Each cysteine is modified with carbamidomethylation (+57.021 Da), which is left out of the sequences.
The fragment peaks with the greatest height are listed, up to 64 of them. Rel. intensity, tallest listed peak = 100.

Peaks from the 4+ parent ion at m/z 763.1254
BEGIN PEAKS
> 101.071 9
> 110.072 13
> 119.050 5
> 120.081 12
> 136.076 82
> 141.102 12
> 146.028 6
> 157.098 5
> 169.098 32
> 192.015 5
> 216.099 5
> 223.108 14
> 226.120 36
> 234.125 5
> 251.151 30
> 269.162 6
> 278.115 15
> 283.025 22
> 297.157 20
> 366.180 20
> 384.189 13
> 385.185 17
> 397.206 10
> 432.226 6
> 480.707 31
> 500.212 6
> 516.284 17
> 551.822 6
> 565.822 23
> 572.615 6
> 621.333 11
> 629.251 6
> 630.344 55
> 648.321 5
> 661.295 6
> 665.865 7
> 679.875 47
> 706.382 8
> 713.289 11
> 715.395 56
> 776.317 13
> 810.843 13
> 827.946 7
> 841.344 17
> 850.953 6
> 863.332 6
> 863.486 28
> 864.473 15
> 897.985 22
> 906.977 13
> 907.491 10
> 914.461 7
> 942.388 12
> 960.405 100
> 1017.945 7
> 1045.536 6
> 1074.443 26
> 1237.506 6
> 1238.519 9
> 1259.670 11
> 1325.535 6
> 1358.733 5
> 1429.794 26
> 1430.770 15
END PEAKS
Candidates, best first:
- LHTKPSQAPAVEVAPAGASYNPSFEDHQT (0.99)
Modified residues: none
Chemical formula: C134H201N37O45
Calculated mass: 3048.4577 Da
Precursor error: +4.8 ppm
Source protein: Ribosome biogenesis protein NOP53 (NOP53, Q9NZM5)
Residues: 228-256
Residues whose order the peaks leave open: L1-H2, T3-A8, P9-A10, P15-G17, A18-S19, P22-S23, H27-T29
Peak assignments: 101.07 -> Imm-Q, 110.07 -> Imm-H, 120.08 -> Imm-F, 136.08 -> Imm-Y, 141.10 -> int(AP-CO), 169.10 -> int(AP), 216.10 -> int(SQ), 226.12 -> int(PAG), 251.15 -> b2, 278.12 -> int(YN), 297.16 -> int(QAP), 384.19 -> int(PSQA), 385.19 -> y3, 397.21 -> int(PAVE), 480.71 -> y8^2, 500.21 -> y4, 516.28 -> b10^2, 565.82 -> b11^2, 621.33 -> b12-H2O^2, 629.25 -> y5, 630.34 -> b12^2, 679.88 -> b13^2, 706.38 -> b14-H2O^2, 713.29 -> int(PSFEDH), 715.40 -> b14^2, 776.32 -> y6, 810.84 -> y15^2, 827.95 -> b17^2, 863.49 -> b8, 897.99 -> b19-H2O^2, 906.98 -> b19^2, 942.39 -> y8-H2O, 960.41 -> y8, 1045.54 -> b21^2, 1074.44 -> y9, 1237.51 -> y10, 1259.67 -> b12, 1358.73 -> b13, 1429.79 -> b14

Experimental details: The sample was obtained from Homo sapiens. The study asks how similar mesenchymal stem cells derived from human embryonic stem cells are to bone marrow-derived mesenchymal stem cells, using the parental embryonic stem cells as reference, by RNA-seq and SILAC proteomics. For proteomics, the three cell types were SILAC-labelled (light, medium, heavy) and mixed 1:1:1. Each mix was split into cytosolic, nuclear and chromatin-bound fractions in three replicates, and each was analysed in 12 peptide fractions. Sample conditions: material: cultured cells; method: SILAC triplex (light, medium, heavy), Q Exactive HCD DDA; mixed cell types: embryonic stem cells, embryonic stem cell-derived MSC, bone marrow-derived MSC; extract: chromatin-bound protein fraction; fraction: 4. Ion dissociation was performed by HCD.